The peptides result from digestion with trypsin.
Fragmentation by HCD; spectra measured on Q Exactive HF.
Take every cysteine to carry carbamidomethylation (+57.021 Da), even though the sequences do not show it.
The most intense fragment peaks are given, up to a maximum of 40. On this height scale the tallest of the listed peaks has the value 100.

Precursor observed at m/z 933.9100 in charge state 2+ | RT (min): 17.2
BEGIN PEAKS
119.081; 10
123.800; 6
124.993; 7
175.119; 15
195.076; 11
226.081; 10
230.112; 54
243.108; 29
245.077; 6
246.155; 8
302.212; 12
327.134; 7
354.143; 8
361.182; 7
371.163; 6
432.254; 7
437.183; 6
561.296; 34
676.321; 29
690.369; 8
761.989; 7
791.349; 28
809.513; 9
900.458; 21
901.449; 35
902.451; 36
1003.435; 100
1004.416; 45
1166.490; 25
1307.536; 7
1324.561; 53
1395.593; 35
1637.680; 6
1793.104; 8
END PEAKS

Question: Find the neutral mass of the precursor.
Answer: A neutral mass of 1865.805 Da follows from (m/z − 1.00728) × 2.

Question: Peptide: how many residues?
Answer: Residue count: 17.

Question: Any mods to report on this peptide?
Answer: Negative.

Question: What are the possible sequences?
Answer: TQNQAGTYPDDDESVAR
Assignment confidence: 99%

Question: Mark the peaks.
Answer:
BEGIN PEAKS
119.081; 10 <none>
123.800; 6 <none>
124.993; 7 <none>
175.119; 15 <y1>
195.076; 11 <none>
226.081; 10 <none>
230.112; 54 <b2>
243.108; 29 <int. QN>
245.077; 6 <int. DE>
246.155; 8 <y2>
302.212; 12 <none>
327.134; 7 <none>
354.143; 8 <none>
361.182; 7 <none>
371.163; 6 <int. QNQ>
432.254; 7 <y4>
437.183; 6 <none>
561.296; 34 <y5>
676.321; 29 <y6>
690.369; 8 <none>
761.989; 7 <none>
791.349; 28 <y7>
809.513; 9 <none>
900.458; 21 <none>
901.449; 35 <none>
902.451; 36 <none>
1003.435; 100 <y9>
1004.416; 45 <none>
1166.490; 25 <y10>
1307.536; 7 <y12-NH3>
1324.561; 53 <y12>
1395.593; 35 <y13>
1637.680; 6 <y15>
1793.104; 8 <none>
END PEAKS